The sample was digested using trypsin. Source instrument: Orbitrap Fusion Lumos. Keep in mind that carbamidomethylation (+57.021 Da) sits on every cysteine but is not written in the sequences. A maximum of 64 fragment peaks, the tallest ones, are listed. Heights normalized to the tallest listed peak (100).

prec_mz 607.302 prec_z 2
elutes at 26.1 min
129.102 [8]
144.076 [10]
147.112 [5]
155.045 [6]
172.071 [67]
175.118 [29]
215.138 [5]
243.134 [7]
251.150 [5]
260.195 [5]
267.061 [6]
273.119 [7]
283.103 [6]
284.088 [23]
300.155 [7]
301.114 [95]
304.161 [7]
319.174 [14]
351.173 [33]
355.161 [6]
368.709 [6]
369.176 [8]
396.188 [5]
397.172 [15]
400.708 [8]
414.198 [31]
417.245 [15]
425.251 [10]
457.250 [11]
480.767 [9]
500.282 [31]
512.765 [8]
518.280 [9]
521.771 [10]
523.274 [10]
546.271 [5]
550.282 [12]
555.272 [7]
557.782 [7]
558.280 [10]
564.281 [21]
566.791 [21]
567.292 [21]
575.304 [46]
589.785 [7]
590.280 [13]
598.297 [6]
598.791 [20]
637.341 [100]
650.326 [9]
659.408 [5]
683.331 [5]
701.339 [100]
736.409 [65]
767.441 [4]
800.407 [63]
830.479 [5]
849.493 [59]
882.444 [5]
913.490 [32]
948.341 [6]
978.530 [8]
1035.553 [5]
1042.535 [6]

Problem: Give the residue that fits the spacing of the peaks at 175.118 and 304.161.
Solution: The match is glutamate (E): gap 129.043, residue mass 129.043.

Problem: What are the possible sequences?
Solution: {"NGELVHM(+15.99)LER": "99%"}

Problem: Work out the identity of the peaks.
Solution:
175.118  y1+
304.161  y2+
417.245  y3+
564.281  y4+
701.339  y5+
351.173  y5++
800.407  y6+
400.708  y6++
913.490  y7+
457.250  y7++
1042.535  y8+
521.771  y8++
550.282  y9++
172.071  b2+
301.114  b3+
414.198  b4+
650.326  b6+
500.282  y4-CH4SO+
546.271  y4-H2O+
637.341  y5-CH4SO+
683.331  y5-H2O+
319.174  y5-CH4SO++
736.409  y6-CH4SO+
368.709  y6-CH4SO++
849.493  y7-CH4SO+
425.251  y7-CH4SO++
978.530  y8-CH4SO+
512.765  y8-H2O++
1035.553  y9-CH4SO+
518.280  y9-CH4SO++
155.045  b2-NH3+
283.103  b3-H2O+
284.088  b3-NH3+
396.188  b4-H2O+
397.172  b4-NH3+
144.076  a2+
273.119  a3+
575.304  precursor-CH4SO++
598.297  precursor-H2O++
598.791  precursor-NH3++
215.138  int(EL-CO)
243.134  int(EL)
300.155  int(GEL)

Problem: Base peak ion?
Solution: Assignment for m/z 701.339: y5+, i.e. the last 5 residues (HMLER), charge 1+.

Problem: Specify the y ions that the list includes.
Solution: y1, y2, y3, y4, y5, y6, y7, y8 and y9.